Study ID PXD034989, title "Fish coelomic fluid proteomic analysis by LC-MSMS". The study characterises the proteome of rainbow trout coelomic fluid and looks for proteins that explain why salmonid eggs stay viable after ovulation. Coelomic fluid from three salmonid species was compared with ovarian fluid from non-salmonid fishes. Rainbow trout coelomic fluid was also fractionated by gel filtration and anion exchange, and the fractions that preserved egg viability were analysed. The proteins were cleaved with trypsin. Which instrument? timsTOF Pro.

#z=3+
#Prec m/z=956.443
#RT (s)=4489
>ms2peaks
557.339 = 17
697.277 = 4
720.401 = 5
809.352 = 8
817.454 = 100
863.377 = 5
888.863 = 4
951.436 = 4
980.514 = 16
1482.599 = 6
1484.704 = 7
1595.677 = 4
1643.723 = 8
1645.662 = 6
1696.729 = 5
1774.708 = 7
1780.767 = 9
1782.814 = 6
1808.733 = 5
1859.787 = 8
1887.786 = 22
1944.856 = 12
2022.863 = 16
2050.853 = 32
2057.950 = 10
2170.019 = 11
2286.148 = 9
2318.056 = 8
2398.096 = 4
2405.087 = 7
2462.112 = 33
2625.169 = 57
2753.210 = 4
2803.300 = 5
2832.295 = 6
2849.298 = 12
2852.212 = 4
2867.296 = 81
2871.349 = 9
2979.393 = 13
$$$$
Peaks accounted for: 557.339 [y5], 720.401 [y6], 817.454 [y7], 980.514 [y8], 1484.704 [y12], 1944.856 [y15], 2057.950 [y16], 2318.056 [y18], 2405.087 [y19], 2462.112 [y20], 2625.169 [y21], 697.277 [b6], 1595.677 [b13], 1887.786 [b15], 2050.853 [b16], 2398.096 [y20-CH4SO], 1859.787 [a15], 2022.863 [a16], 2867.296 [parent]
Possible identities:
#1 LEYGSM(+15.99)LIYHC(+57.02)PDEYYPYPALTR: 99%
Formula: C132H187N29O39S2
Calculated mass: 2866.2982 Da
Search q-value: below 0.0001
Neutral mass: 2866.307 Da
Order not shown by the fragments: L1-E2, Y9-C11, P12-D13, E14-Y15, P19-R23